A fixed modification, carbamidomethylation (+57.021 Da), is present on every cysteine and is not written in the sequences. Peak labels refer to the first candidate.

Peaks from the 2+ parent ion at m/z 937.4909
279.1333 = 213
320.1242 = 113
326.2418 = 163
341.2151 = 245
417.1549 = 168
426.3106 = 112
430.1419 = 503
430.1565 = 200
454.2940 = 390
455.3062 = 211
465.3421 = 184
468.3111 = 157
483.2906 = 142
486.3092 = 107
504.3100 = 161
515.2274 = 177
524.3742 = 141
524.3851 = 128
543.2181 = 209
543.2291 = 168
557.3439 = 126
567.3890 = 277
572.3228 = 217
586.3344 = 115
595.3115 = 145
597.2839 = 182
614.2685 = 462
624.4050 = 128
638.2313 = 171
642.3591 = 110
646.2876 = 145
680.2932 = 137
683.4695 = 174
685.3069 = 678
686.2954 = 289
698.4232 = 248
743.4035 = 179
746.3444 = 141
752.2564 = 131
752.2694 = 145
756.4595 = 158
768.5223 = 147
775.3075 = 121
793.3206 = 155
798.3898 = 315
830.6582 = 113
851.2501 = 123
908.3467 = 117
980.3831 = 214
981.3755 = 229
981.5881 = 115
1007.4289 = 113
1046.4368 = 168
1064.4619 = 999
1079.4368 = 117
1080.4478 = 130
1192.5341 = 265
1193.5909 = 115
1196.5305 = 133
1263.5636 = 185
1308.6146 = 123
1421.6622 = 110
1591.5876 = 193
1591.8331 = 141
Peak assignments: y6 at 793.3206; y13^2 at 746.3444; b5 at 454.2940; b6 at 567.3890; y6-H2O at 775.3075; y9-NH3 at 1046.4368; a5 at 426.3106
Proposed peptide: GVLIALLMGVNNNETCR
Confidence in the match: 0.90
Calculated mass: 1872.9550 Da | Cleavages seen: 4 of 16 | Protein: BAG family molecular chaperone regulator 5 (BAG5, Q9UL15) | Residues: 198-214

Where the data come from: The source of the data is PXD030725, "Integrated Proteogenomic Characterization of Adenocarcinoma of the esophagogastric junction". In terms of species, the sample is from Homo sapiens. The peptides result from digestion with trypsin. Run on autoflex.